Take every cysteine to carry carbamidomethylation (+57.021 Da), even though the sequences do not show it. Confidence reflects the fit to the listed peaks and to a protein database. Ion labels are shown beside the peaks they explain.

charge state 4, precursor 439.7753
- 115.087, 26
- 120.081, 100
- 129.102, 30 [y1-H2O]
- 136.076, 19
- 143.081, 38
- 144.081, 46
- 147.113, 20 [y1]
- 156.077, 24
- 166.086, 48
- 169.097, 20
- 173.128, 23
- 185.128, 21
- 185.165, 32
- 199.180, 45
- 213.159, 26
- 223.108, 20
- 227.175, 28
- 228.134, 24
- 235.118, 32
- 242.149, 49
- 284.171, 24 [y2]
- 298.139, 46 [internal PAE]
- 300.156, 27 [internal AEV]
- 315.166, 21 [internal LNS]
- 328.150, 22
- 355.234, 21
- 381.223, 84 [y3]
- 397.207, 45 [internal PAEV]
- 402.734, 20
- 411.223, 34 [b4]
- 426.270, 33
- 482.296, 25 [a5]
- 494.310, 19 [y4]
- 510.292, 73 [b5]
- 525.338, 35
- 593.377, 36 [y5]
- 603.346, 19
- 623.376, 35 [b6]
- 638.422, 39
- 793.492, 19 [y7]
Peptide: IPAEVLILNSIVLPHK (0.99)
PTMs: none
Elemental formula: C83H142N20O21
Calculated mass: 1755.0658 Da
Precursor mass error: +3.6 ppm
Share of listed intensity explained: 40%
Protein match: Mannose-1-phosphate guanylyltransferase regulatory subunit alpha (GMPPA, Q96IJ6)
Protein's organism: Homo sapiens

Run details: The biological material was derived from Homo sapiens. Protease used: trypsin. Note that fragmentation was by HCD.